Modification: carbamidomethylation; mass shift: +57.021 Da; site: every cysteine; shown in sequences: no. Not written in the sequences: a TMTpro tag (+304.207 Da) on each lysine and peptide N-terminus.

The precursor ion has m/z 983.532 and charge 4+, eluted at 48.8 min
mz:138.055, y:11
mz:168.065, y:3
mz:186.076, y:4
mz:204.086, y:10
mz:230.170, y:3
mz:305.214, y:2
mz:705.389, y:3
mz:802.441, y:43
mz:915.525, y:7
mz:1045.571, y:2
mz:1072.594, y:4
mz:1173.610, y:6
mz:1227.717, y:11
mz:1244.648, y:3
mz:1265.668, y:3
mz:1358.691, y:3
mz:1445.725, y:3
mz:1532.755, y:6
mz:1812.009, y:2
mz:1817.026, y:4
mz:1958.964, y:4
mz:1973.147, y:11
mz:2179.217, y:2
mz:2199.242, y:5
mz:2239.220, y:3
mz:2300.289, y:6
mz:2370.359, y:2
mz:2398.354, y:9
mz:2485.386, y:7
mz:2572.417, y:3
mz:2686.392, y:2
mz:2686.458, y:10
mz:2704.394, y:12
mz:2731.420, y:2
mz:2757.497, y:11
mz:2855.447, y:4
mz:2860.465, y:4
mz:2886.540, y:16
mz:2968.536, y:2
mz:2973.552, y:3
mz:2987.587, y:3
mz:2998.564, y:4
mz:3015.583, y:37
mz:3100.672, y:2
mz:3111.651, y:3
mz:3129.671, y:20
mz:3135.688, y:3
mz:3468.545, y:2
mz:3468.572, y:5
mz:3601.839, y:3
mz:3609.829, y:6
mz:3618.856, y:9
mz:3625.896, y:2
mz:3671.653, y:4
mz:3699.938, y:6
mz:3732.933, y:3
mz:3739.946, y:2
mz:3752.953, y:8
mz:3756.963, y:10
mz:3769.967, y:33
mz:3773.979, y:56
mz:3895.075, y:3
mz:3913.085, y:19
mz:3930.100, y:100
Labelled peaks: y7 705.389, y8 802.441, y9 915.525, y11 1173.610, y12 1244.648, y13 1358.691, y14 1445.725, y15 1532.755, y19 1958.964, y23 2704.394, b6 1227.717, b10 1973.147, b12 2199.242, b13 2300.289, b21 3129.671, b28 3756.963, y23-18 2686.392, b20-18 2998.564, b21-18 3111.651, b28-17 3739.946, cleaved tag 305.214
Match: SSTSQKPESKPETVSSNAEEIPSSVVASR, 90%
Elemental formula: C148[13C]21H283N39[15N]6O60; Bond coverage: 13 of 28; Source protein: Oligophrenin-1 (Ophn1, P0CAX5); Position in protein: 751-779; Taxon: Rattus norvegicus; Measured neutral mass: 3930.099 Da; Residues whose order the peaks leave open: S1-K6, P7-K10, P11-E12, S23-S28

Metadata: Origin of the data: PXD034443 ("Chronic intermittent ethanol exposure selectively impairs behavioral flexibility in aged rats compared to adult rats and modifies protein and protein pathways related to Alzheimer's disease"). The sample was obtained from Rattus norvegicus. Sample details: material: hippocampus; time: young adult (8 weeks old at start); tmt mix: ethanol gavage and water gavage rats; fraction: 23. Digestion was done with trypsin. Mass spectrometer used: Q Exactive HF.